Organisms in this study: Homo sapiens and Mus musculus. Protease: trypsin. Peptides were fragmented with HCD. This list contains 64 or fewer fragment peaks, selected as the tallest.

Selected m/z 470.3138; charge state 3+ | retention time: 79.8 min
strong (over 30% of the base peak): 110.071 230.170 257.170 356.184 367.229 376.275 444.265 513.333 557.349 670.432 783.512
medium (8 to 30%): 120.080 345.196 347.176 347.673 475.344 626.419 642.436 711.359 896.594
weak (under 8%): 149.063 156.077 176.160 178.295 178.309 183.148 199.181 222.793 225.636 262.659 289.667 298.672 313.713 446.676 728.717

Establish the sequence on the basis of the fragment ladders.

Precursor m/z 470.3138 at 3+ works out to 1407.920 Da neutral mass.

y series, C-terminal residue first, counted from water plus a proton (19.018):
y1 376.275: +357.257 = K(+229.16)
y2 513.333: +137.058 = H
y3 626.419: +113.086 = L/I
Remaining mass between the last y ion and MH+: 782.51 = unidentified residues

b ions read from the N-terminal end; the starting point is a proton (1.007):
b1 345.196: +344.189 = D with the terminal +229.16
b2 444.265: +99.069 = V
b3 557.349: +113.084 = L/I
b4 670.432: +113.083 = L/I
b5 783.512: +113.080 = L/I
b6 896.594: +113.082 = L/I
From the last b ion to the whole peptide (MH+ - H2O): 494.32 = a gap (could be H + K(+229.16), in either order)

The assignment is [TMT6plex]-DVLILLHK[TMT6plex], and calculation gives its mass as 1407.922 Da. These steps cannot tell L from I.

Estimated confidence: 0.99
Interpreted peaks: 110.071 (imm H) | 230.170 (cleaved tag) | 257.170 (y2++) | 313.713 (y3++) | 345.196 (b1) | 376.275 (y1) | 444.265 (b2) | 513.333 (y2) | 557.349 (b3) | 626.419 (y3) | 642.436 (a4) | 670.432 (b4) | 783.512 (b5) | 896.594 (b6)